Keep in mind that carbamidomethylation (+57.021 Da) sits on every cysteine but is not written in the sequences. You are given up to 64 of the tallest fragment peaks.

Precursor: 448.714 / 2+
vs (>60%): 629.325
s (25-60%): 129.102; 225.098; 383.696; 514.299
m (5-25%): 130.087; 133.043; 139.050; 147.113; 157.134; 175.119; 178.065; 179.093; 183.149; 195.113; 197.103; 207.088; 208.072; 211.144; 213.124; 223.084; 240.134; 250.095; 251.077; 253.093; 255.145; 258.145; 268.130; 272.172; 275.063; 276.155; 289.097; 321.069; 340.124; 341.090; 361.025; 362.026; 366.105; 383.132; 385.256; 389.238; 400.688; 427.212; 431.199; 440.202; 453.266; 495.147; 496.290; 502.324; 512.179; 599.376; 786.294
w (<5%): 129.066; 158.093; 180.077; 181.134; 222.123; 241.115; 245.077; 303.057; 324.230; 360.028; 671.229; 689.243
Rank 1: [Carbamyl]-SHDELPR (90%)
Modified residues: carbamylation on the N-terminus
Formula: C36H57N13O14
Calculated mass: 895.4148 Da
Share of listed intensity explained: 39%
Cleavages seen: 6 of 6
Protein: Apolipoprotein B-100 (APOB, P04114)
Species: Homo sapiens
Neutral mass: 895.413 Da
Fragment assignments:
ion	m/z
y1-NH3	158.09
y1	175.12
b2-H2O	250.10
y2-NH3	255.15
y2	272.17
b3	383.13
y6²⁺	383.70
y3	385.26
prec-NH3²⁺	440.20
y4-H2O	496.29
b4	512.18
y4	514.30
y5	629.33

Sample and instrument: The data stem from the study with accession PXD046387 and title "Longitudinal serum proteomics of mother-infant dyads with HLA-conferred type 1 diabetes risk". The biological source of the sample is Homo sapiens. Conditions of this sample: material: serum; clinical group: HLA-conferred type 1 diabetes risk; time: time of delivery. Proteolysis: trypsin. The instrument was Q Exactive HF, and the fragmentation method was HCD.